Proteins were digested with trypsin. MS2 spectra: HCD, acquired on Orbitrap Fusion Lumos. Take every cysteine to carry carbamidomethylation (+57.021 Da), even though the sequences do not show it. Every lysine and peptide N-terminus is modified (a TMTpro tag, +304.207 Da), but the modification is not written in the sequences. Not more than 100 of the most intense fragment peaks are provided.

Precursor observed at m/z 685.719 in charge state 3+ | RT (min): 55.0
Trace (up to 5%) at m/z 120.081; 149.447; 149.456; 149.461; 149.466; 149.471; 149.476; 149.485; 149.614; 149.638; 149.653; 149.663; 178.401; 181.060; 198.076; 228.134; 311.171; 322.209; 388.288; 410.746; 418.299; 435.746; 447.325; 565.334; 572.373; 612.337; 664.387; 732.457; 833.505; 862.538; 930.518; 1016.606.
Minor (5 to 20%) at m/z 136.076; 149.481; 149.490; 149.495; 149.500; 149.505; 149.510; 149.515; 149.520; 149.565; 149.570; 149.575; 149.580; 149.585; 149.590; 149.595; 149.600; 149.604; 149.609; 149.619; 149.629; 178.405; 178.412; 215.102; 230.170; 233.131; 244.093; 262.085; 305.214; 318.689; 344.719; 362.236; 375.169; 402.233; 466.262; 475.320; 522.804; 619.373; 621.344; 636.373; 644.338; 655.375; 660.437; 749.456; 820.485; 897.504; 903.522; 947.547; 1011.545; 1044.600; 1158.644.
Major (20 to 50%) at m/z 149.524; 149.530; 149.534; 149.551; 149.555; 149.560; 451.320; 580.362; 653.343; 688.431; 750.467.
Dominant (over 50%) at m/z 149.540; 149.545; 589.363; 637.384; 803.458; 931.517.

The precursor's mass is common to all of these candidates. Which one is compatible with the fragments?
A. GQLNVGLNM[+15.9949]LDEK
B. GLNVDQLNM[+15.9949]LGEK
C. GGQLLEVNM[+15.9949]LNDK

It's B: GLNVDQLNM[+15.9949]LGEK.

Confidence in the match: 0.99
Fragment assignments: 451.32 y1 +K; 580.36 y2 +E; 637.38 y3 +G; 750.47 y4 +L; 897.50 y5 +M[+15.9949]; 1011.55 y6 +N; 362.24 b1 +G; 475.32 b2 +L; 589.36 b3 +N; 688.43 b4 +V; 803.46 b5 +D; 931.52 b6 +Q; 1044.60 b7 +L; 1158.64 b8 +N; 619.37 y3-18; 732.46 y4-18; 833.51 y5-64; 947.55 y6-64; 447.33 a2; 660.44 a4; 903.52 a6; 1016.61 a7; 664.39 p-64^3; 375.17 internal LNM[+15.9949]; 305.21 whole tag